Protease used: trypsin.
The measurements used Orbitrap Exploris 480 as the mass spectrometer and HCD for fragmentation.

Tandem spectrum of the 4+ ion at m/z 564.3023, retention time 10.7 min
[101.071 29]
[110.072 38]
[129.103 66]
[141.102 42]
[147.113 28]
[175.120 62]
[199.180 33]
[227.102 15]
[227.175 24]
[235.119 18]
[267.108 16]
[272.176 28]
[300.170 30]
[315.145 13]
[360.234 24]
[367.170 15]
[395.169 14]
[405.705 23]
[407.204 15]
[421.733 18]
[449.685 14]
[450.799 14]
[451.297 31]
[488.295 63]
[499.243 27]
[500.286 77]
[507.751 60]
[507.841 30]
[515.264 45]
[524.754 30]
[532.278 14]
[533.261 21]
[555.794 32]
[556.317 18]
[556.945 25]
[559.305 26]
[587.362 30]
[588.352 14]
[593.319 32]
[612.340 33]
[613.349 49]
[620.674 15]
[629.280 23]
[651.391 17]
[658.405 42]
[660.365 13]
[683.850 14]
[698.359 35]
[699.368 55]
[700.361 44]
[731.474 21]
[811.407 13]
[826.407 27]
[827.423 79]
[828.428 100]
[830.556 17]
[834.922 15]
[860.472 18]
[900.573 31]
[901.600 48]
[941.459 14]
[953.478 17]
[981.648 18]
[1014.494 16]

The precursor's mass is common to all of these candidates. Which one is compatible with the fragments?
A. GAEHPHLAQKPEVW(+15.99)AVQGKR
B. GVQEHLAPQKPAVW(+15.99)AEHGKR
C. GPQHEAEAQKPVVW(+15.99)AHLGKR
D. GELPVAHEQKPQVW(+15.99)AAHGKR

A
Matching b and y ions: 13 for A, 3 for B, 3 for C and 2 for D.

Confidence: 90%
Assigned peaks:
* 101.071 = a2
* 110.072 = immonium H
* 175.120 = y1
* 315.145 = b6^2+
* 360.234 = y3
* 367.170 = a4
* 395.169 = b4
* 407.204 = b8^2+
* 488.295 = y4
* 587.362 = y5
* 593.319 = y10^2+
* 620.674 = y16^3+
* 629.280 = b6
* 658.405 = y6
* 860.472 = y7
* 941.459 = b9